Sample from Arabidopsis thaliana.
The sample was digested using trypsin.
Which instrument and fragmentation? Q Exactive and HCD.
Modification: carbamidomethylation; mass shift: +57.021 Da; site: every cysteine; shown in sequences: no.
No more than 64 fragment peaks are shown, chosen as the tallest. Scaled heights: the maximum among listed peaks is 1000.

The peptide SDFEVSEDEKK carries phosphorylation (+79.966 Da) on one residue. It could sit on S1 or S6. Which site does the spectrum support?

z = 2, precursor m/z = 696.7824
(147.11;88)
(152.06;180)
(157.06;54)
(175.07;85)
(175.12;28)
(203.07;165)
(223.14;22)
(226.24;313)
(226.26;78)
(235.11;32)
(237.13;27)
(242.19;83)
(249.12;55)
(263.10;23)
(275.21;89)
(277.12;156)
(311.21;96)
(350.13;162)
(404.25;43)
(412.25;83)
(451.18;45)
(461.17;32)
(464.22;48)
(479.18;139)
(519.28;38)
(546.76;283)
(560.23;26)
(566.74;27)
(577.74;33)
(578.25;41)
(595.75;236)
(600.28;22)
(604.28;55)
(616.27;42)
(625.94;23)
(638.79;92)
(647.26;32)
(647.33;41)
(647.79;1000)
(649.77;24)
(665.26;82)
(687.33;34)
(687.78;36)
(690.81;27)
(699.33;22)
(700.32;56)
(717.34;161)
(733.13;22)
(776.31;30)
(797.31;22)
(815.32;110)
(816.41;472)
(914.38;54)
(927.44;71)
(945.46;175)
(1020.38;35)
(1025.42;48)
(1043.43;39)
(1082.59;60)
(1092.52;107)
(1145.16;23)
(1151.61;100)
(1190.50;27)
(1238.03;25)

Answer: S6 (SDFEVS(ph)EDEKK). The signal assigned to b2+ at 203.07, b3+ at 350.13 and y9++ at 595.75 is compatible with S6 and not with S1.

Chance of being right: 0.99
Fragment assignments: 147.11 (y1+) | 275.21 (y2+) | 404.25 (y3+) | 519.28 (y4+) | 815.32 (y6+) | 914.38 (y7+) | 1043.43 (y8+) | 1190.50 (y9+) | 595.75 (y9++) | 203.07 (b2+) | 350.13 (b3+) | 479.18 (b4+) | 578.25 (b5+) | 717.34 (y6-H3PO4+) | 797.31 (y6-H2O+) | 816.41 (y7-H3PO4+) | 945.46 (y8-H3PO4+) | 1025.42 (y8-H2O+) | 1092.52 (y9-H3PO4+) | 546.76 (y9-H3PO4++) | 604.28 (y10-H3PO4++) | 461.17 (b4-H2O+) | 560.23 (b5-H2O+) | 647.26 (b6-H3PO4+) | 776.31 (b7-H3PO4+) | 1020.38 (b9-H3PO4+) | 175.07 (a2+) | 451.18 (a4+) | 647.79 (p-H3PO4++) | 687.78 (p-H2O++) | 235.11 (DF-CO internal) | 249.12 (FE-CO internal) | 263.10 (DF internal) | 277.12 (FE internal)